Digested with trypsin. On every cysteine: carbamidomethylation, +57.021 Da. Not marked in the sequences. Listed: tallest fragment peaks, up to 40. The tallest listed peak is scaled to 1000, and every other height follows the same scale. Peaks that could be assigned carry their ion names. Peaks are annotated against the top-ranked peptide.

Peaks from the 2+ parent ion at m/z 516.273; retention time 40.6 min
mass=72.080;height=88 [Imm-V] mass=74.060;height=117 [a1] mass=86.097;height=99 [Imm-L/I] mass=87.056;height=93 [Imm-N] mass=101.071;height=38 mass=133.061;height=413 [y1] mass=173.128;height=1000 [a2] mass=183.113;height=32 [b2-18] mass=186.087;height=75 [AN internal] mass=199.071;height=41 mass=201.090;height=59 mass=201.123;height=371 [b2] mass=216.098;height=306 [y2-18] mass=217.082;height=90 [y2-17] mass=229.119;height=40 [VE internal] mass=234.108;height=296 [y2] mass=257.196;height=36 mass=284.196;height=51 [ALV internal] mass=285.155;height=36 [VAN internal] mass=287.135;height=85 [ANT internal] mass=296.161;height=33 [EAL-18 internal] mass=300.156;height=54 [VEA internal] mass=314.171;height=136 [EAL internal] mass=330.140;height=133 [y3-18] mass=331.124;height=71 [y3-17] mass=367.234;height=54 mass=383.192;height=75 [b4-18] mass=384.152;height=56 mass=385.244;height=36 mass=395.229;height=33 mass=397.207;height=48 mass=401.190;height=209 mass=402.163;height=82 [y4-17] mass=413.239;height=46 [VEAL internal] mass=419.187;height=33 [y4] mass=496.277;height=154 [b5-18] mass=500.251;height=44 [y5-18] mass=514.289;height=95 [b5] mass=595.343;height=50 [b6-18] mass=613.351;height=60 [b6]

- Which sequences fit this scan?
  TVEALVANTN
Match confidence: near certain

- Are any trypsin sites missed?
  Zero missed sites.

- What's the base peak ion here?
  The peak at m/z 173.128 comes from a2, that is, the first 2 residues (TV), charge 1+, minus CO.

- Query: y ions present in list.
  y1, y2 and y4.